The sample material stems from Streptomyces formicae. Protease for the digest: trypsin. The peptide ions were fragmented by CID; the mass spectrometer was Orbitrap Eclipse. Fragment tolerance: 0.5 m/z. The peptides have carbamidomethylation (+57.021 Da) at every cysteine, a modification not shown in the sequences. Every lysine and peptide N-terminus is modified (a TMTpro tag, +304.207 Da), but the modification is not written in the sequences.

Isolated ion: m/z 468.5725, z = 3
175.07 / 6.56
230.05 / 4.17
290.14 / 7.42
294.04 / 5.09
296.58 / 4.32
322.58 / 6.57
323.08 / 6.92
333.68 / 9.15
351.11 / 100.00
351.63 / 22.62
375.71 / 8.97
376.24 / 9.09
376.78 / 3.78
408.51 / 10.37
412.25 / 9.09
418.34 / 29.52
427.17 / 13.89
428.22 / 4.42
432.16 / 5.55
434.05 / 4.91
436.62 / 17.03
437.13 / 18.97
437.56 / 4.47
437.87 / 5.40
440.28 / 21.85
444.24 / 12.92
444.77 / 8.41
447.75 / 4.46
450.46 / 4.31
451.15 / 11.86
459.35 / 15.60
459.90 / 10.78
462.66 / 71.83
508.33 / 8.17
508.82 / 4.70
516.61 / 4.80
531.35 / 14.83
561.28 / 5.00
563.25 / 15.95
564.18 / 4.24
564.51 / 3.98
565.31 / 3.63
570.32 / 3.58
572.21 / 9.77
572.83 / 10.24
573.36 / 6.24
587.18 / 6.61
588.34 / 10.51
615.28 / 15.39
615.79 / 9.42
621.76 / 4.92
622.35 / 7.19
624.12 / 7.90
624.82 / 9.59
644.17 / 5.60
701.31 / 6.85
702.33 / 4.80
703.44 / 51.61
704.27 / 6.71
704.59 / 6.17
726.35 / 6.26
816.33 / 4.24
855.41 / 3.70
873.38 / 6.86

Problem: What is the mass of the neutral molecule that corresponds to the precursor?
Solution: 1402.696 Da = 3 × (m/z − 1.00728).

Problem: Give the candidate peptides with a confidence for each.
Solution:
1. LIGDGGCHDR, 99%

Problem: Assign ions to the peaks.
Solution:
175.07 y1
290.14 y2
427.17 y3
587.18 y4
644.17 y5
322.58 y5++
701.31 y6
351.11 y6++
816.33 y7
408.51 y7++
873.38 y8
437.13 y8++
418.34 b1
531.35 b2
588.34 b3
703.44 b4
615.28 b9++
462.66 prec-H2O+++
428.22 y3 isotope
704.27 b4 isotope

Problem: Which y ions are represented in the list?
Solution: y1, y2, y3, y4, y5, y6, y7 and y8.

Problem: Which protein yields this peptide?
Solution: Peptide N-acetyl-beta-D-glucosaminyl asparaginase amidase A N-terminal domain-containing protein (KY5_0522c, A0A291Q1D2), residues 511 to 520.